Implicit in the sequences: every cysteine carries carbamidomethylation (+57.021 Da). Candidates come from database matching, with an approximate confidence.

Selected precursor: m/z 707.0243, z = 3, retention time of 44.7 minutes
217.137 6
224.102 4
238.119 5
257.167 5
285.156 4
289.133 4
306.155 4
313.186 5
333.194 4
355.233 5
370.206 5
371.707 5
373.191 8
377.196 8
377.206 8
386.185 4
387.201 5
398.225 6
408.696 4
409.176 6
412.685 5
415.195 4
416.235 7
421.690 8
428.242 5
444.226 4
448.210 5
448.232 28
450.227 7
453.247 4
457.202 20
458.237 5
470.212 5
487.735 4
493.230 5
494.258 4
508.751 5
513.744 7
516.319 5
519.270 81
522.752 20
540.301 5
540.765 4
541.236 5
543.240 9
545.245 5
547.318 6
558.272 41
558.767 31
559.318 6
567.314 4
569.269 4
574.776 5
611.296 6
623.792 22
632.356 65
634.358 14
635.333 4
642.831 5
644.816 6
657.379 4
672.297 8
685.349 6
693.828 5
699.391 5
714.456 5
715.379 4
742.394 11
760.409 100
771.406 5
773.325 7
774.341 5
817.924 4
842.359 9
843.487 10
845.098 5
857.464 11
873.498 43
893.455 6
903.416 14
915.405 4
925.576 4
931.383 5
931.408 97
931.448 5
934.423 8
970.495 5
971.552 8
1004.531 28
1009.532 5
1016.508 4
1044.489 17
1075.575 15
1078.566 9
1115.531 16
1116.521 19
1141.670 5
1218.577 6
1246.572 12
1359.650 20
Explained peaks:
- y2, 306.155
- y3, 377.196
- y4, 448.232
- y5, 519.270
- y6, 632.356
- y7, 760.409
- y8, 873.498
- y9, 1004.531
- y10, 1075.575
- b6, 672.297
- b9, 931.408
- b10, 1044.489
- b10^2+, 522.752
- b11, 1115.531
- b11^2+, 558.272
- b12, 1246.572
- b12^2+, 623.792
- b13, 1359.650
- y2-NH3, 289.133
- y9-NH3^2+, 494.258
- y14-H2O^2+, 715.379
- b8-H2O, 842.359
- b8-H2O^2+, 421.690
- b9-H2O^2+, 457.202
- b10-H2O^2+, 513.744
- a9, 903.416
- a12, 1218.577
- int(QLA), 313.186
- int(LQL), 355.233
- int(MLQ), 373.191
- int(AMLQ), 444.226
Peptide call: AAERDETSALAMLQLAAAMR
Probability correct: 99%
Not ruled out: -
Modifications: none
Explained intensity: 63%
Protein match: Low temperature requirement protein A (CCNA_01286, A0A0H3C920)
Protein positions: 56-75
Taxon: Caulobacter vibrioides
Observed mass: 2118.051 Da
Order not shown by the fragments: A1-E6, T7-A9, M19-R20

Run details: Sample source (organism): Caulobacter vibrioides NA1000. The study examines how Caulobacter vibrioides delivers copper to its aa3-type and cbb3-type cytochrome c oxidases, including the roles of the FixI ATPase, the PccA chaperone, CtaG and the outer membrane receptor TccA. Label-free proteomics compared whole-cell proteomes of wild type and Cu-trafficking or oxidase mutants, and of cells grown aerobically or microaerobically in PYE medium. The sample: strain: NA1000; material: whole cells. The peptides come from proteins digested with trypsin. Source instrument: timsTOF Pro.